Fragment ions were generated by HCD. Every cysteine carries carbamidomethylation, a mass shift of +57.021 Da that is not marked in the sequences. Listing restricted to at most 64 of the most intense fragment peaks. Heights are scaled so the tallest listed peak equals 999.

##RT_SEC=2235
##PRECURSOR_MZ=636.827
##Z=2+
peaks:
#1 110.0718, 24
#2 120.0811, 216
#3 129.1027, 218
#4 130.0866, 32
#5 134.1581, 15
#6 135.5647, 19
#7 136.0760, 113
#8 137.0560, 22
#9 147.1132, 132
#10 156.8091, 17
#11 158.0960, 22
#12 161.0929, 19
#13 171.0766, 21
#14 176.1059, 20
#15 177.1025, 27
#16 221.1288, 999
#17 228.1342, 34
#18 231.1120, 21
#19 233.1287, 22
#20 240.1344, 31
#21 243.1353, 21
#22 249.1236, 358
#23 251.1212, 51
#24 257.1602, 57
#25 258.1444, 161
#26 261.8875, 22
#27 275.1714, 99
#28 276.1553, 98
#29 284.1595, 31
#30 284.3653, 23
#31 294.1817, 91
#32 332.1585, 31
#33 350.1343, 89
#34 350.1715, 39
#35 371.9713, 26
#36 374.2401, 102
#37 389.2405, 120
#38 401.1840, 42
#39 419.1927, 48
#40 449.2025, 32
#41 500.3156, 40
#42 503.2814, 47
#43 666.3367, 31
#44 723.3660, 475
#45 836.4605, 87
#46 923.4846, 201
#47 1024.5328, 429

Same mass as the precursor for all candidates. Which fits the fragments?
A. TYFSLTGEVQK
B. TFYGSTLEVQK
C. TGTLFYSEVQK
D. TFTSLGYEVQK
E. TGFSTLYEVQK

D, that is, TFTSLGYEVQK. How many b and y ions match? 4 for A, 6 for B, 4 for C, 9 for D and 5 for E.

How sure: high
Ion assignments: 120.0811 imm. F; 129.1027 y1-H2O; 130.0866 y1-NH3; 136.0760 imm. Y; 147.1132 y1; 221.1288 a2; 228.1342 int. VQ; 231.1120 b2-H2O; 249.1236 b2; 257.1602 y2-H2O; 258.1444 y2-NH3; 275.1714 y2; 332.1585 b3-H2O; 350.1343 int. GYE; 350.1715 b3; 374.2401 y3; 419.1927 b4-H2O; 449.2025 int. GYEV; 503.2814 y4; 723.3660 y6; 923.4846 y8; 1024.5328 y9